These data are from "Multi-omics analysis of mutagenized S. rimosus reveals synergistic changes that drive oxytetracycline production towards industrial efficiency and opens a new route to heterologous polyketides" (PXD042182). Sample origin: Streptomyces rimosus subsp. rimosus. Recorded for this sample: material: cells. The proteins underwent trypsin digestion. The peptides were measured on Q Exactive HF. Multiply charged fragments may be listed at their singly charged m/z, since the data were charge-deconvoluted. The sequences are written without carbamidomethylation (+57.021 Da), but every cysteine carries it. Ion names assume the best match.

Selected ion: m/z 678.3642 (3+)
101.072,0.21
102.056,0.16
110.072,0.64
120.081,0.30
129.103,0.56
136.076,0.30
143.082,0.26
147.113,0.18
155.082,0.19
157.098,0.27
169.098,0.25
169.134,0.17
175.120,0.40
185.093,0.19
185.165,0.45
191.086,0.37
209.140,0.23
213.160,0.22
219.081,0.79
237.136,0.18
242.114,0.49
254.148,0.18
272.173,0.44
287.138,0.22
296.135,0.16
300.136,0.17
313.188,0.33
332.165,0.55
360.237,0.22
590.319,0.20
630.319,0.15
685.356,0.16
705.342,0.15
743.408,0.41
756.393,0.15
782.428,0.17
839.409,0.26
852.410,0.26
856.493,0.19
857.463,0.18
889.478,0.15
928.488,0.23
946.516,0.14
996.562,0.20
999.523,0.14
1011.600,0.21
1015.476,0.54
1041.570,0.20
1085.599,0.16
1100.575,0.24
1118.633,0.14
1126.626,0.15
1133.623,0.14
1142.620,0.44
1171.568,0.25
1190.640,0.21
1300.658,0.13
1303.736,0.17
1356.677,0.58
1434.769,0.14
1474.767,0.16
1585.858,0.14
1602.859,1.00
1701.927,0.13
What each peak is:
mz,ion
147.113,y1 +K
360.237,y3 +GR
782.428,y7
996.562,y9 +TI
1133.623,y10 +H
1190.640,y11 +G
1303.736,y12 +L
1434.769,y13 +M
1602.859,y15 +PA
1701.927,y16 +V
219.081,b2 +SM
332.165,b3 +I
129.103,y1-H2O
191.086,a2
296.135,internal GHT
300.136,internal PAM
110.072,immonium H
Sequences that fit:
#1 SMIVPAMLGHTIAVHDGRK (firm, 99%)
Chemical formula: C88H149N27O24S2
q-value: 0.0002
From protein: Small ribosomal subunit protein uS19 (rpsS, A0ABY3Z4J7)
Stretches of unproven order: S1-M2, P5-A6, T11-I12, A13-D16, G17-R18